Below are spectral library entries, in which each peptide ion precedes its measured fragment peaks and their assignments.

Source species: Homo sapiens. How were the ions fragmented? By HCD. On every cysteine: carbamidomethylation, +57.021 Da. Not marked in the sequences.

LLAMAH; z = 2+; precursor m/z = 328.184
1) 110.0721|25.71 immonium H
2) 127.0872|3.56
3) 129.1026|1.96
4) 136.0874|1.79
5) 156.0774|100.00 y_1
6) 157.1340|3.44 internal LA-CO
7) 164.0824|1.91
8) 174.9928|20.31
9) 175.0904|4.10 internal AM-CO
10) 175.1196|1.37
11) 176.9898|6.21
12) 181.1091|3.59
13) 183.1134|2.65
14) 185.1292|3.10 internal LA
15) 192.0776|2.11
16) 199.1813|69.24 a_2
17) 203.0857|6.41 internal AM
18) 209.1042|15.10 y_2-H2O
19) 227.1147|54.10 y_2
20) 227.1758|9.68 b_2
21) 239.0859|1.62
22) 251.0015|1.89
23) 252.9976|2.19
24) 271.1488|2.53
25) 274.1230|1.44 internal AMA
26) 284.0105|1.33
27) 310.1659|3.06
28) 316.1700|3.31 internal LAM
29) 358.1555|10.45 y_3
30) 368.1398|1.25
31) 383.1880|4.55
32) 387.2062|1.29 internal LAMA
33) 394.1559|3.68
34) 411.1821|3.59 y_4-H2O
35) 429.1931|43.73 y_4
36) 431.1904|2.16
37) 515.3671|1.66
38) 524.2661|1.65
39) 542.2778|10.99 y_5
40) 586.4030|1.63
P(correct): 99%

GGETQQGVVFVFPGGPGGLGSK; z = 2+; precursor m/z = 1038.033
1) 230.1137|7.85 internal TQ
2) 242.1497|6.45
3) 244.0923|7.24 b_3
4) 247.1440|3.63 internal VF
5) 257.1253|3.77 internal QQ
6) 270.1090|3.48
7) 285.1568|4.03 internal QGV
8) 291.1659|5.96 y_3
9) 327.1302|5.10 b_4-H2O
10) 345.1401|7.59 b_4
11) 367.1983|3.54
12) 396.1883|4.21
13) 423.1994|5.36 internal PGGPGG
14) 455.1886|4.16 b_5-H2O
15) 473.1999|4.88 b_5
16) 508.2874|7.46
17) 514.2640|4.35
18) 536.2827|11.57
19) 583.2465|3.73 b_6-H2O
20) 584.2313|4.27 b_6-NH3
21) 612.2949|13.44
22) 612.7953|14.58
23) 615.3462|20.98 y_7
24) 658.2798|3.66 b_7
25) 672.3672|12.25 y_8
26) 698.3456|4.35
27) 722.3061|5.13
28) 729.3926|8.50 y_9
29) 739.3346|4.77 b_8-H2O
30) 757.3472|3.59 b_8
31) 808.4317|8.03 y_10-H2O
32) 826.4415|100.00 y_10
33) 856.4104|3.82 b_9
34) 955.4971|3.52 y_11-H2O
35) 973.5098|39.40 y_11
36) 1072.5804|12.55 y_12
37) 1219.6476|24.51 y_13
38) 1223.5787|5.81
39) 1318.7147|22.53 y_14
40) 1474.8071|10.17 y_16
P(correct): 99%

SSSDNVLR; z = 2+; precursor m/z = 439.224
1) 110.0719|9.47
2) 116.0715|2.74
3) 129.0668|37.77
4) 129.1028|10.08
5) 130.0867|3.29
6) 147.0773|46.41 a_2
7) 157.0617|25.73 b_2-H2O
8) 158.0929|4.20 y_1-NH3
9) 174.0880|3.01
10) 175.0724|30.81 b_2
11) 175.1200|59.81 y_1
12) 185.0573|2.84
13) 201.1241|2.59
14) 202.0837|8.79 internal DN-CO
15) 223.1569|5.65
16) 230.0779|4.27 internal DN
17) 251.1520|3.91
18) 271.1788|10.15 y_2-NH3
19) 278.1302|11.20
20) 288.2047|49.85 y_2
21) 299.0997|10.86
22) 310.2143|3.60
23) 343.1848|2.68 y_6-H2O(2+)
24) 353.1481|2.58
25) 387.2725|25.93 y_3
26) 388.1858|2.89
27) 416.1799|5.05 internal SDNV
28) 467.2589|2.89
29) 484.2914|15.16 y_4-NH3
30) 501.3168|80.03 y_4
31) 599.3129|3.11 y_5-NH3
32) 616.3452|41.53 y_5
33) 633.2701|14.94
34) 665.7548|2.82
35) 685.3604|5.36 y_6-H2O
36) 686.3547|4.34 y_6-NH3
37) 703.3773|100.00 y_6
38) 713.3607|3.33
39) 790.4103|4.57 y_7
40) 837.8512|3.05
P(correct): 99%

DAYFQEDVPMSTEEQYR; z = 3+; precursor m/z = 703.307
1) 120.0820|19.96 immonium F
2) 136.0765|80.86 immonium Y
3) 159.0774|14.76 a_2
4) 175.1202|9.14 y_1
5) 187.0726|15.39 b_2
6) 201.1065|15.25 internal PM-CO
7) 229.1011|9.45 internal PM
8) 284.0110|20.58
9) 295.0148|8.78
10) 313.0244|14.99
11) 313.9638|18.99
12) 315.0418|15.08
13) 316.1352|15.15 internal PMS
14) 338.1860|15.05 y_2
15) 350.1363|49.41 b_3
16) 373.1385|7.59 internal QED
17) 399.8780|13.45
18) 413.1919|8.86 y_6(2+)
19) 472.2085|9.02 internal QEDV
20) 497.2064|14.83 b_4
21) 509.9966|8.69
22) 520.2070|17.64 internal FQED
23) 549.2553|7.93
24) 552.7469|17.15
25) 561.7548|7.19 y_9-H2O(2+)
26) 562.2513|13.29
27) 570.7570|100.00 y_9(2+)
28) 595.2864|35.96 y_4
29) 686.8123|17.99
30) 695.3300|57.13
31) 724.3282|26.29 y_5
32) 768.4389|7.65
33) 825.3797|21.19 y_6
34) 869.3358|16.71 b_7
35) 912.4128|73.44 y_7
36) 968.3997|27.83 b_8
37) 1043.4509|7.95 y_8
38) 1044.4448|8.31
39) 1097.5089|16.52
40) 1140.5026|42.68 y_9
P(correct): 99%